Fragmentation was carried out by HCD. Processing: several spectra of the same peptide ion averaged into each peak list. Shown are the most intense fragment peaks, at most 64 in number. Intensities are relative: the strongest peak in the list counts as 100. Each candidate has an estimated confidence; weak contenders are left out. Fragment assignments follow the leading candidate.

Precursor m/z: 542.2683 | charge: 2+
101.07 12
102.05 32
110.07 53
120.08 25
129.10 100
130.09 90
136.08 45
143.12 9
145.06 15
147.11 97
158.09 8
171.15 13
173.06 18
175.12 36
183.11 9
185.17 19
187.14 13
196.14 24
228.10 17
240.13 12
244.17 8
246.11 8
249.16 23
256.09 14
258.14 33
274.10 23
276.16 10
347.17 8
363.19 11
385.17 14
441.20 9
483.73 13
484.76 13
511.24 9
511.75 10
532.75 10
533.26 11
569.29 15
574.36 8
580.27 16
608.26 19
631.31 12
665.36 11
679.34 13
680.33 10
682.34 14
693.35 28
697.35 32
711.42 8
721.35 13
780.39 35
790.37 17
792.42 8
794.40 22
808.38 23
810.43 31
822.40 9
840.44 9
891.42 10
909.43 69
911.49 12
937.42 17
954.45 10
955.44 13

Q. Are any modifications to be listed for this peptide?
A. Yes, the peptide bears a sodium ion in place of a proton on E9.

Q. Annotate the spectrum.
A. 101.07: imm. Q, 129.10: y1-H2O, 130.09: y1-NH3, 145.06: a2, 147.11: y1, 173.06: b2, 246.11: a3, 256.09: b3-H2O, 274.10: b3, 385.17: y3, 484.76: y9 2+, 533.26: precursor-H2O 2+, 569.29: y5, 679.34: y6-H2O, 680.33: y6-NH3, 682.34: b7-NH3, 697.35: y6, 792.42: y7-H2O, 810.43: y7, 909.43: a9, 937.42: b9

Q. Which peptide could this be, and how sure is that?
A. DGTLQALSEK, carrying a sodium ion in place of a proton (+21.982 Da) at an undetermined site, probability 99%

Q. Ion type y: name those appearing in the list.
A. y1, y3, y5, y6, y7 and y9.

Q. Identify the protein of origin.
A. L-cystine-binding protein TcyJ (tcyJ, P0AEM9), residues 249 to 258.

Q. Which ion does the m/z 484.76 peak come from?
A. m/z 484.76 represents y9 2+, namely the last 9 residues (GTLQALSEK), charge 2+.

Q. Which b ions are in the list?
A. b2, b3 and b9.